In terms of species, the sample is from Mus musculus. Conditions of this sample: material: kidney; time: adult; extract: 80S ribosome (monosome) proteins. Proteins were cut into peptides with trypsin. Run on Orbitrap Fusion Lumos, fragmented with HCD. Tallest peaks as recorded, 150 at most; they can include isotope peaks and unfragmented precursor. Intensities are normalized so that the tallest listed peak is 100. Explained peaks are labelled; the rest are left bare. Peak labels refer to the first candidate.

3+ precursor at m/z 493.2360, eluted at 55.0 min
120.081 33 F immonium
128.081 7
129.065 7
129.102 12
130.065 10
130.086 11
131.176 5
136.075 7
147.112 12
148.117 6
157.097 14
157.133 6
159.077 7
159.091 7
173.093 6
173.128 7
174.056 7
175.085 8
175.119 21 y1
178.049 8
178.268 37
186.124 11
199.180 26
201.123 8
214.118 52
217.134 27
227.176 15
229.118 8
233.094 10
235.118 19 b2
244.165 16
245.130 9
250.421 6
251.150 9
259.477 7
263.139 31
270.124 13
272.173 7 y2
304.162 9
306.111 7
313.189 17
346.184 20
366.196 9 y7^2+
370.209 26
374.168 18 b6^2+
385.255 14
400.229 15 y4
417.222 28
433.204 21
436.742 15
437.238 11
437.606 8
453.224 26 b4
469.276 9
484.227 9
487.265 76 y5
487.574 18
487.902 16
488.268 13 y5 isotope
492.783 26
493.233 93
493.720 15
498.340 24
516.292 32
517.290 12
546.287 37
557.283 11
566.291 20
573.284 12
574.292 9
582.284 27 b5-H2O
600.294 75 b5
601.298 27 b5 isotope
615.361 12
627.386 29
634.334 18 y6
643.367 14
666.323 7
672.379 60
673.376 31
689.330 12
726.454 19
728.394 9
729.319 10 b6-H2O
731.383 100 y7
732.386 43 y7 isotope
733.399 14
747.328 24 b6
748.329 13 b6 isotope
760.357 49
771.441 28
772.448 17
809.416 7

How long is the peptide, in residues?
Residues: 13.

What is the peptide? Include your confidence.
HPFAFM[Oxidation]PFSAGPR, 0.90

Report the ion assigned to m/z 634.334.
The peak at m/z 634.334 is the ion y6, which here means the last 6 residues (FSAGPR), charge 1+.

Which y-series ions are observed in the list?
y1, y2, y4, y5, y6 and y7.

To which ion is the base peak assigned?
Identity of m/z 731.383: y7 - the last 7 residues (PFSAGPR), charge 1+.

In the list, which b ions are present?
b2, b4, b5 and b6.